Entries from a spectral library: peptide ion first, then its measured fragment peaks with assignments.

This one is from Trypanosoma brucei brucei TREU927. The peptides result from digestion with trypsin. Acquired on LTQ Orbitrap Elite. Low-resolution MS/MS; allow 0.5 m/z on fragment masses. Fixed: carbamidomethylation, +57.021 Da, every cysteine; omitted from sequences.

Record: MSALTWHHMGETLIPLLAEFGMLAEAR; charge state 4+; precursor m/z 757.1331
	m/z 246.2 intensiteit 22 y2
	m/z 375.3 intensiteit 49 y3
	m/z 376.3 intensiteit 9 y3+i
	m/z 385.1 intensiteit 7
	m/z 446.3 intensiteit 46 y4
	m/z 447.6 intensiteit 28
	m/z 559.4 intensiteit 34 y5
	m/z 607.5 intensiteit 13
	m/z 617.4 intensiteit 12
	m/z 633.4 intensiteit 12
	m/z 645.0 intensiteit 29 b17(3+)
	m/z 652.3 intensiteit 11
	m/z 654.3 intensiteit 12
	m/z 668.8 intensiteit 35 b18(3+)
	m/z 690.6 intensiteit 18 y6 or b6
	m/z 709.5 intensiteit 7 y13(2+)
	m/z 727.5 intensiteit 12
	m/z 736.5 intensiteit 10
	m/z 738.8 intensiteit 9
	m/z 746.1 intensiteit 7
	m/z 747.4 intensiteit 69 y7
	m/z 748.4 intensiteit 11
	m/z 779.8 intensiteit 54 y21(3+) or b21(3+)
	m/z 780.4 intensiteit 25
	m/z 791.7 intensiteit 8
	m/z 805.3 intensiteit 44 b14(2+)
	m/z 823.5 intensiteit 66 b22(3+)
	m/z 831.7 intensiteit 15
	m/z 861.1 intensiteit 100 b23(3+)
	m/z 865.9 intensiteit 8
	m/z 874.6 intensiteit 9
	m/z 884.8 intensiteit 76 b24(3+)
	m/z 885.5 intensiteit 13
	m/z 887.3 intensiteit 9
	m/z 894.6 intensiteit 26 y8
	m/z 895.7 intensiteit 10 y8+i
	m/z 896.6 intensiteit 9
	m/z 910.1 intensiteit 88 b16(2+)
	m/z 911.1 intensiteit 15
	m/z 913.1 intensiteit 16 y24(3+)
	m/z 928.0 intensiteit 11
	m/z 950.8 intensiteit 10
	m/z 952.1 intensiteit 8
	m/z 966.7 intensiteit 65 b17(2+)
	m/z 967.6 intensiteit 9
	m/z 989.3 intensiteit 12
	m/z 1001.9 intensiteit 19
	m/z 1002.6 intensiteit 18
	m/z 1007.1 intensiteit 9
	m/z 1011.0 intensiteit 8
	m/z 1020.0 intensiteit 7
	m/z 1024.6 intensiteit 10
	m/z 1027.0 intensiteit 10
	m/z 1029.6 intensiteit 11
	m/z 1066.9 intensiteit 39 b19(2+)
	m/z 1067.7 intensiteit 14
	m/z 1086.1 intensiteit 8
	m/z 1099.6 intensiteit 11
	m/z 1168.9 intensiteit 51 y21(2+) or b21(2+)
	m/z 1169.7 intensiteit 18
	m/z 1221.6 intensiteit 7
	m/z 1234.4 intensiteit 28 b22(2+)
	m/z 1235.4 intensiteit 23
	m/z 1290.7 intensiteit 10 b23(2+)
Estimated confidence: confident, 99%